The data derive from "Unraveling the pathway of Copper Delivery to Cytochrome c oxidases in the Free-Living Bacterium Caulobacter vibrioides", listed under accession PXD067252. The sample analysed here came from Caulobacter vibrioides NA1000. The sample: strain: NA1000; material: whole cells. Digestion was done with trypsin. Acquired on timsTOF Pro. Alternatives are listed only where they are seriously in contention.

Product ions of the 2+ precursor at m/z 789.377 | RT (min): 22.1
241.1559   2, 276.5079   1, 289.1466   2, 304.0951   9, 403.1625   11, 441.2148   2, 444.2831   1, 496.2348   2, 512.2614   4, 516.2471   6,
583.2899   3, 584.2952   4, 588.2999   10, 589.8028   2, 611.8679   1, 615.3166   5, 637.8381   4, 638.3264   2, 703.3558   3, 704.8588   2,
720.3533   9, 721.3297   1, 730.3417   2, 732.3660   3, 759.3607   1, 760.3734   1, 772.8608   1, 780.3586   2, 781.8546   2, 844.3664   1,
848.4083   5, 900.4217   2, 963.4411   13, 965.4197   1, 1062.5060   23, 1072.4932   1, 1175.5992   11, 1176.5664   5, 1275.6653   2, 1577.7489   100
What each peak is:
441.21: y3
512.26: y4
583.29: y5
720.35: y6
848.41: y7
963.44: y8
1062.51: y9
1175.60: y10
588.30: y10^2
637.84: y11^2
703.36: y12^2
304.10: b3
403.16: b4
516.25: b5
615.32: b6
730.34: b7
780.36: prec-H2O^2
1577.75: prec
Peptide call: DGMVIVDQHAAHER, very strong
PTMs: none | Theoretical neutral mass: 1576.7416 Da | Matched intensity: 84% | Precursor neutral mass: 1576.739 Da